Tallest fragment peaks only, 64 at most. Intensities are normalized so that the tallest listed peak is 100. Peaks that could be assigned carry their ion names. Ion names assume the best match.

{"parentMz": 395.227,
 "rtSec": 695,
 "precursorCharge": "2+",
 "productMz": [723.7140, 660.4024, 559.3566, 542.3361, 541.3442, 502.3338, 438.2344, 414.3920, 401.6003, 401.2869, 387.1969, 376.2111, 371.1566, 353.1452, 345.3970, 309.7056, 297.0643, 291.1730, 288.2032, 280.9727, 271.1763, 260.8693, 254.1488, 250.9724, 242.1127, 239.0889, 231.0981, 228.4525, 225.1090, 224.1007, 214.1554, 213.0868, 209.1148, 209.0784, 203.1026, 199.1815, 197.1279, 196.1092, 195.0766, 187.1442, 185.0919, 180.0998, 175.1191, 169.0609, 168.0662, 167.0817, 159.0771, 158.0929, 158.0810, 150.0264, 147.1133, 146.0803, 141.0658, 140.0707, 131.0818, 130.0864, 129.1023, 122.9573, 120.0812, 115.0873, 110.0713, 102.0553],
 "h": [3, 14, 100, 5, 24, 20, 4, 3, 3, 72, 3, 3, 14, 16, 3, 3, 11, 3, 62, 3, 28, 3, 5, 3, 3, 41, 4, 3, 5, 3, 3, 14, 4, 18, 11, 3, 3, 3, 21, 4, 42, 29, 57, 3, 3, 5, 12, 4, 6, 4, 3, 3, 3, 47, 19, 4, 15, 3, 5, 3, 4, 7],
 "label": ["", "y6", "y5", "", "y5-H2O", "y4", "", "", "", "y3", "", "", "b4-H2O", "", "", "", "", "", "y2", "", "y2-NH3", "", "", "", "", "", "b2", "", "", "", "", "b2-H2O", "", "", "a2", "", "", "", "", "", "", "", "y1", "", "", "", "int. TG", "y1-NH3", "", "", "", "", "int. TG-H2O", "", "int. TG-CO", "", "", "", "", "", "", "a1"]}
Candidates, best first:
#1 ETGTLIR 99%
Theoretical neutral mass: 788.4392 Da | Share of listed intensity explained: 56% | Cleavages seen: 6 of 6 | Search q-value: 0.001 | Precursor neutral mass: 788.439 Da | Order not fixed by the main ion series: none

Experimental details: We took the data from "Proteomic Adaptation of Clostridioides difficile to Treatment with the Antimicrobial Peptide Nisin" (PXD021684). The sample under study is from Clostridioides difficile 630. Conditions of this sample: strain: 630Δerm; genotype: wild type; material: cells; medium: brain heart infusion; treatment: none (control, before nisin); time: 0 min; extract: membrane fraction; method: Q Exactive, top10 DDA. The protease used was trypsin. The method of fragmentation was HCD.